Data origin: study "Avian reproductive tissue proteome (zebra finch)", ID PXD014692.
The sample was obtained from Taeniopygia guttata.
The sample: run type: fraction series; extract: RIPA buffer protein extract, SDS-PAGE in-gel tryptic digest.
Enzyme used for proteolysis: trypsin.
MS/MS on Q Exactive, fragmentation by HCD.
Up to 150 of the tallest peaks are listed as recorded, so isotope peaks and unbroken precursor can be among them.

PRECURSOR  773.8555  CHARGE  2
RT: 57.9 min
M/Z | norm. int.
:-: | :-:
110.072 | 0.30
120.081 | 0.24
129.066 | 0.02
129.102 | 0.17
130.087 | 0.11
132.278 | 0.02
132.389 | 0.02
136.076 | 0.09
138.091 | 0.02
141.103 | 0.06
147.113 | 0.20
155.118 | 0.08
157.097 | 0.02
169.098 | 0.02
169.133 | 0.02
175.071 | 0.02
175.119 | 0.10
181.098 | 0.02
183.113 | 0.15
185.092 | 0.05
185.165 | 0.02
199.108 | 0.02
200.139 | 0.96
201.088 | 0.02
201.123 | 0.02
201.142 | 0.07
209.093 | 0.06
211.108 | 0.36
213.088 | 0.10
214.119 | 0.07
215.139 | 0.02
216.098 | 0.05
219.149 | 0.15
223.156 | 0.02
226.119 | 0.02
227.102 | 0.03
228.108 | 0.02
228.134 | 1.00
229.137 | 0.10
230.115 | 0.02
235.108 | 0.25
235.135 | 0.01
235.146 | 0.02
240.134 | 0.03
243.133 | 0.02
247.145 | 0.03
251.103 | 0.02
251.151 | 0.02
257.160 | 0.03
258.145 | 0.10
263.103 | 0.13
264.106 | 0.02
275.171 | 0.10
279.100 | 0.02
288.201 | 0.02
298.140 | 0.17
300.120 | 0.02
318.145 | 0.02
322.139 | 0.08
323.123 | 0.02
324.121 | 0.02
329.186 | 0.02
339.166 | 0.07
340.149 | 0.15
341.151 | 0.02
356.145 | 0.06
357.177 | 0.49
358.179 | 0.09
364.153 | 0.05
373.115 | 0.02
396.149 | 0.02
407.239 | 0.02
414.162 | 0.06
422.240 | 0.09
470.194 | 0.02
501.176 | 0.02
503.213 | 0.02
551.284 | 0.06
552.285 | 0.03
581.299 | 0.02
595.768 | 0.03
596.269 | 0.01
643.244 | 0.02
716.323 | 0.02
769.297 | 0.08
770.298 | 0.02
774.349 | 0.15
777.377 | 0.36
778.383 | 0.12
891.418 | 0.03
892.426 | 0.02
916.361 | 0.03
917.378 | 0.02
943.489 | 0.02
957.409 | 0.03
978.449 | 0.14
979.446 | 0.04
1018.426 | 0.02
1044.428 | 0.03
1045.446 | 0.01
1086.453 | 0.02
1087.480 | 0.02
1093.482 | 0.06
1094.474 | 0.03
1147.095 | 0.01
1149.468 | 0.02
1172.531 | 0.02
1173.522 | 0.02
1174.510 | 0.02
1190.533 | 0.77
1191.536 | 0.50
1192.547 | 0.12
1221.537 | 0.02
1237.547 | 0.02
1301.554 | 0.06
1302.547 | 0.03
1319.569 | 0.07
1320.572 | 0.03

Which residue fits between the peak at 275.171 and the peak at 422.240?
The observed gap, 147.069, agrees with the residue mass of phenylalanine (F), 147.068.

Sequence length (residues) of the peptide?
Residues: 13.

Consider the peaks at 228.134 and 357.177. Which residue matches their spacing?
Between the peaks lies a gap of 129.043, matching glutamate (E), for which the residue mass is 129.043.

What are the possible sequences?
NLEPDSNPEEFQK (99%)

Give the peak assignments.
immonium F = 120.081, y(1)-H2O = 129.102, y(1)-NH3 = 130.087, y(1) = 147.113, internal PD-CO = 185.092, internal EP-CO = 199.108, a(2) = 200.139, a(2) iso1 = 201.142, internal EP-H2O = 209.093, b(2)-NH3 = 211.108, internal PD = 213.088, internal LE-CO = 215.139, internal EP = 227.102, b(2) = 228.134, b(2) iso1 = 229.137, internal LE = 243.133, y(2)-H2O = 257.160, y(2)-NH3 = 258.145, y(2) = 275.171, internal PDS = 300.120, b(3)-H2O = 339.166, b(3)-NH3 = 340.149, b(3)-NH3 iso1 = 341.151, internal PEE = 356.145, b(3) = 357.177, b(3) iso1 = 358.179, internal PDSN = 414.162, y(3) = 422.240, internal PEEF = 503.213, y(4) = 551.284, y(4) iso1 = 552.285, y(10)²⁺ = 595.768, y(10)²⁺ iso1 = 596.269, y(6) = 777.377, y(6) iso1 = 778.383, y(7) = 891.418, y(7) iso1 = 892.426, y(8) = 978.449, y(8) iso1 = 979.446, y(9) = 1093.482, y(10)-H2O = 1172.531, y(10) = 1190.533, y(10) iso1 = 1191.536, y(10) iso2 = 1192.547, y(11)-H2O = 1301.554, y(11)-H2O iso1 = 1302.547, y(11) = 1319.569, y(11) iso1 = 1320.572

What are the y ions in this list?
y1, y2, y3, y4, y6, y7, y8, y9, y10 and y11.

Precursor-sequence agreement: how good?
Referenced to the computed m/z of 773.8546, the error is +1.1 ppm.